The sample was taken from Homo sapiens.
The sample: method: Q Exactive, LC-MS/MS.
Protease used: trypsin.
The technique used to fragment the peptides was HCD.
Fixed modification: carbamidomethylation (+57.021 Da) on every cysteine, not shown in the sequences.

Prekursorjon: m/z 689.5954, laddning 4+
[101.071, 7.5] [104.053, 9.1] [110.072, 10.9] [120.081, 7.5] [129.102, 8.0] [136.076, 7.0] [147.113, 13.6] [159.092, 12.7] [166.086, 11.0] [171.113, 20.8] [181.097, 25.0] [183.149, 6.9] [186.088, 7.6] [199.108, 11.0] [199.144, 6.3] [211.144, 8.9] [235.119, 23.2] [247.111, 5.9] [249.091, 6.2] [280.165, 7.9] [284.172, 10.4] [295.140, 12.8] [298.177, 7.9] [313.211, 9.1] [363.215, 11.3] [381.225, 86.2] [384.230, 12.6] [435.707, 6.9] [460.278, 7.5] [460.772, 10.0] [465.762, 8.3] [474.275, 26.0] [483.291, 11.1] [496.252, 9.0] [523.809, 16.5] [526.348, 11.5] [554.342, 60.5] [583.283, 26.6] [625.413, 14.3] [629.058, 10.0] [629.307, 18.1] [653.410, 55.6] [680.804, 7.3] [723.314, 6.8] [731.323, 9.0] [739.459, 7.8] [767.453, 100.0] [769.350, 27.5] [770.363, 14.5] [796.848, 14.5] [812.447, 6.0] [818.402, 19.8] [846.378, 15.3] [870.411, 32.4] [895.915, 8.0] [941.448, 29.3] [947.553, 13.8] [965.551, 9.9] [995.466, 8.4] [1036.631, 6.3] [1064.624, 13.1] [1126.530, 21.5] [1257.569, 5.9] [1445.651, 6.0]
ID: IRVNAVNPTVVMTSM[Oxidation]GQATWSDPHK (60%); or IRVNAVNPTVVM[Oxidation]TSMGQATWSDPHK (40%)
Localization is not certain.
Annotation (best match): y_1 147.113 | y_2 284.172 | y_3 381.225 | y_4 496.252 | y_4^3+ 166.086 | y_5 583.283 | y_7 870.411 | y_7^2+ 435.707 | y_8 941.448 | y_10 1126.530 | y_12^2+ 680.804 | y_13^2+ 731.323 | y_14^2+ 796.848 | y_15^2+ 846.378 | y_16^2+ 895.915 | b_5 554.342 | b_6 653.410 | b_7 767.453 | b_7^2+ 384.230 | b_9 965.551 | b_10 1064.624 | y_1-18 129.102 | y_3-18 363.215 | b_9-18^2+ 474.275 | b_10-18^2+ 523.809 | a_5 526.348 | a_6 625.413 | a_7 739.459 | a_10 1036.631 | internal AV 171.113 | internal PT-18 181.097 | internal NA 186.088 | internal PT 199.108 | internal VV 199.144 | internal PH 235.119 | internal PTV-18 280.165 | internal PTV 298.177 | imm Q 101.071 | imm M 104.053 | imm H 110.072 | imm W 159.092